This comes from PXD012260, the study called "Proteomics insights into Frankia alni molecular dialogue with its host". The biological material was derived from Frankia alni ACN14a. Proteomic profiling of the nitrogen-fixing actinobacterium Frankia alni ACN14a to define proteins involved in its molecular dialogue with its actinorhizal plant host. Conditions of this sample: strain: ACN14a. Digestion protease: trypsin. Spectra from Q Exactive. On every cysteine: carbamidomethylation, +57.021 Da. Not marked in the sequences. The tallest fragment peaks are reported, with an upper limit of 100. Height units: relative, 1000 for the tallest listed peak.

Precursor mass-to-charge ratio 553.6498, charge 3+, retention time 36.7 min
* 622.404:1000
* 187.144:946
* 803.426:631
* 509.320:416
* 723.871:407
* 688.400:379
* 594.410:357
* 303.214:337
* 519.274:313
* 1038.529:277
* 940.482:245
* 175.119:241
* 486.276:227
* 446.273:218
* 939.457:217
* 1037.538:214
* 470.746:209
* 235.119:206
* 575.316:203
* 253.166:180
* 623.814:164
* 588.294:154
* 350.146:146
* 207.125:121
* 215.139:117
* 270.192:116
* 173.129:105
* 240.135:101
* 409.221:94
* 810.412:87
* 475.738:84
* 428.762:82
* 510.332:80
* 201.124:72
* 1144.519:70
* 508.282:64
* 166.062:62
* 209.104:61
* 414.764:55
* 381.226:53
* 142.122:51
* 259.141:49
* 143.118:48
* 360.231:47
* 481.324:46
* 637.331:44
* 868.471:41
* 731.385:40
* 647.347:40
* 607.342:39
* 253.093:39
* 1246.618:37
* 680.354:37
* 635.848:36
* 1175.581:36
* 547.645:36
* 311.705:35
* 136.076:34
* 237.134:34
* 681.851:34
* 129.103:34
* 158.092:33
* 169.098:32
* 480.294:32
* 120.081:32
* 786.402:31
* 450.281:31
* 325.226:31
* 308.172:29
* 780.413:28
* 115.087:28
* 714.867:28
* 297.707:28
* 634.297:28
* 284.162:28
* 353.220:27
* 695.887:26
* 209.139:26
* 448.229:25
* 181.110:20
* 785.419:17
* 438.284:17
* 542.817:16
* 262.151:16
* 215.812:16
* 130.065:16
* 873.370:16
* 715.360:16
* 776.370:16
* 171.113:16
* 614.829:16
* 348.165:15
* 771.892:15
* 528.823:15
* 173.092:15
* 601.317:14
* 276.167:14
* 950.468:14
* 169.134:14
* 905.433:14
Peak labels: 175.119: y1 | 276.167: y2 | 446.273: y4 | 575.316: y5 | 688.400: y6 | 803.426: y7 | 940.482: y8 | 470.746: y8++ | 1037.538: y9 | 519.274: y9++ | 270.192: b2 | 438.284: b4 | 509.320: b5 | 622.404: b6 | 311.705: b6++ | 360.231: b7++ | 428.762: b8++ | 486.276: b9++ | 542.817: b10++ | 607.342: b11++ | 635.848: b12++ | 158.092: y1-NH3 | 259.141: y2-NH3 | 785.419: y7-H2O | 786.402: y7-NH3 | 253.166: b2-NH3 | 481.324: a5 | 594.410: a6 | 547.645: parent-H2O+++ | 143.118: internal GI-CO | 169.098: internal PA | 171.113: internal GI | 187.144: internal IT-CO | 207.125: internal PH-CO | 215.139: internal IT | 235.119: internal PH | 240.135: internal PAA | 253.093: internal HD | 350.146: internal PHD | 353.220: internal PAAI
Peptide call: LRPAAIPHDLEGITR (almost certain)
Formula: C73H123N23O21
Monoisotopic mass: 1657.9264 Da
Intensity explained: 67%
Bonds covered: 12 of 14
Protein: FMNH2-utilizing oxygenase (FRAAL4885, Q0RG63)
Taxon: Frankia alni
Order not fixed by the main ion series: L1-R2, P3-A4